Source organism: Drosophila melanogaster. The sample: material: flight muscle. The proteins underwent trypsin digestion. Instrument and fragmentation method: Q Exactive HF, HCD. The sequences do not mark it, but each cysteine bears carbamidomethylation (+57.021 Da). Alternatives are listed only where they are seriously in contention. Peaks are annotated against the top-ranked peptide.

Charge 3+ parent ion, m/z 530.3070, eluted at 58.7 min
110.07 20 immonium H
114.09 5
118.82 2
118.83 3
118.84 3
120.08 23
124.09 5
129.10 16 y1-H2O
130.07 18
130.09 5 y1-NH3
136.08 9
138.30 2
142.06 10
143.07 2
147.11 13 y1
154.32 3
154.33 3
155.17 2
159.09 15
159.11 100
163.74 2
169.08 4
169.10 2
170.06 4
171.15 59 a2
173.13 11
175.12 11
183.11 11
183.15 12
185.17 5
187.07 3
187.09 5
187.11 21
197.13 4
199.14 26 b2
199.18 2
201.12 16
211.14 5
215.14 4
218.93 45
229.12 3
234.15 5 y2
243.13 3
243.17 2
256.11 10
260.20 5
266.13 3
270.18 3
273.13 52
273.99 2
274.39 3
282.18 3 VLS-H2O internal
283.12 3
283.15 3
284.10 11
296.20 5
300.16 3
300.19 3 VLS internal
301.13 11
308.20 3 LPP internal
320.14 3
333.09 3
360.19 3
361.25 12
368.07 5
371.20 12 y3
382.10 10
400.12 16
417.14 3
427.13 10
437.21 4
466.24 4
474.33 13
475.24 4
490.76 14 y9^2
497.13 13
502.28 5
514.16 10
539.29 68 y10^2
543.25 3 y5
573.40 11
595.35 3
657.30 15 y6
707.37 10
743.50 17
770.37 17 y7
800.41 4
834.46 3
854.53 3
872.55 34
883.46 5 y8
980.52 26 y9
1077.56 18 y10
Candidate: VVLSLPPIINGDHSK (secure)
Mods: none; Chemical formula: C72H121N19O21; Share of listed intensity explained: 32%; Bonds covered: 10 of 14; Protein: Phenylalanine--tRNA ligase beta subunit (beta-PheRS, Q9VCA5); Residues whose order the peaks leave open: L3-L5, G11-D12